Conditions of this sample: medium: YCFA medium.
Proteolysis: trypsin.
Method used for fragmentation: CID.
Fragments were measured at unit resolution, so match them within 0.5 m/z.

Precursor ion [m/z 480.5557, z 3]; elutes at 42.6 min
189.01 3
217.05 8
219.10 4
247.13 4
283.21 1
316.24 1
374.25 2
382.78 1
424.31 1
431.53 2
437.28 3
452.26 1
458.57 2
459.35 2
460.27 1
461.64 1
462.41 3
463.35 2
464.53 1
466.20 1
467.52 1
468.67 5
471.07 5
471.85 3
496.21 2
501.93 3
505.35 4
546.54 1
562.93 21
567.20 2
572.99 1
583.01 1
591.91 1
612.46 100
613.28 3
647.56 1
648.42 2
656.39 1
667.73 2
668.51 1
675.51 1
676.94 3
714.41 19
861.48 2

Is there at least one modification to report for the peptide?
No, none.

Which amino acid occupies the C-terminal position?
Lysine (K).

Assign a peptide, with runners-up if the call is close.
SEVDFDDELKDK (prob. 99%)

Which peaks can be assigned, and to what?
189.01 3 a2
217.05 8 b2
219.10 4 n/a
247.13 4 n/a
283.21 1 n/a
316.24 1 n/a
374.25 2 n/a
382.78 1 n/a
424.31 1 n/a
431.53 2 n/a
437.28 3 n/a
452.26 1 n/a
458.57 2 n/a
459.35 2 n/a
460.27 1 n/a
461.64 1 n/a
462.41 3 n/a
463.35 2 n/a
464.53 1 n/a
466.20 1 n/a
467.52 1 n/a
468.67 5 n/a
471.07 5 n/a
471.85 3 n/a
496.21 2 y8-H2O(2+)
501.93 3 n/a
505.35 4 y8(2+)
546.54 1 n/a
562.93 21 y9(2+)
567.20 2 n/a
572.99 1 n/a
583.01 1 n/a
591.91 1 n/a
612.46 100 y10(2+)
613.28 3 n/a
647.56 1 n/a
648.42 2 n/a
656.39 1 n/a
667.73 2 n/a
668.51 1 n/a
675.51 1 n/a
676.94 3 y11(2+)
714.41 19 n/a
861.48 2 n/a